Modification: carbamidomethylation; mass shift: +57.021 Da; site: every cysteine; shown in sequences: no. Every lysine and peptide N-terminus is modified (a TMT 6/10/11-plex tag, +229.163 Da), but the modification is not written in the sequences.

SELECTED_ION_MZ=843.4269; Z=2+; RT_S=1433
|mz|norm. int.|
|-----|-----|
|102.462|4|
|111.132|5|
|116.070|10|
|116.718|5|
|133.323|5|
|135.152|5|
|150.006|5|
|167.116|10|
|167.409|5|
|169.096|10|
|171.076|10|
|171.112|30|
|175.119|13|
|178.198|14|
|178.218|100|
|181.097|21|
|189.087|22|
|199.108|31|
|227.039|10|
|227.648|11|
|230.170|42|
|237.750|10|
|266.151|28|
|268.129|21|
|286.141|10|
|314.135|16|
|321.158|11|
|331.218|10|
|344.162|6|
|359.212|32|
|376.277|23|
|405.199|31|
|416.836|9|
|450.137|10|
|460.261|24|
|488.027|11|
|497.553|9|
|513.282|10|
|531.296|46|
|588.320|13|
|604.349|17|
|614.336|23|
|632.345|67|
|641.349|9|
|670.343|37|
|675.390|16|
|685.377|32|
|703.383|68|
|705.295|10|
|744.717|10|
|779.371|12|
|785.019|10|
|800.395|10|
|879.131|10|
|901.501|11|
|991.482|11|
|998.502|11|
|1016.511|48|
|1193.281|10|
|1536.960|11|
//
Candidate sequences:
1. ETATAPTDPPAPTST - 99%
Monoisotopic mass: 1684.8359 Da
Error: +2.0 ppm
Matched intensity: 62%
Bonds covered: 7 of 14
Protein: ATP-dependent Clp protease proteolytic subunit, mitochondrial (Clpp, O88696)
Location: 258-272
Residues whose order the peaks leave open: P6-D8, P9-A11, P12-T15
Labelled peaks: y4 = 405.20, y7 = 670.34, b1 = 359.21, b2 = 460.26, b3 = 531.30, b4 = 632.35, b5 = 703.38, b8 = 1016.51, y2-H2O = 189.09, b3-H2O = 513.28, b4-H2O = 614.34, b5-H2O = 685.38, b8-H2O = 998.50, a1 = 331.22, a4 = 604.35, a5 = 675.39, int(AP) = 169.10, int(PT-CO) = 171.11, int(PT-H2O) = 181.10, int(PT) = 199.11, int(PPA) = 266.15, int(PTS-H2O) = 268.13, int(PTS) = 286.14, int(PTD) = 314.14, whole tag = 230.17

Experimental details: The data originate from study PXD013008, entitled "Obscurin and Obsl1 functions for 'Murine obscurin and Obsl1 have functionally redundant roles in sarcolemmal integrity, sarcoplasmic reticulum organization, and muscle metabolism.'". The sample was obtained from Mus musculus. Sample conditions: run type: fraction series; material: tibialis anterior muscle. Proteins were proteolysed with trypsin. The fragmentation method was HCD, and the measurements were made on LTQ Orbitrap Elite.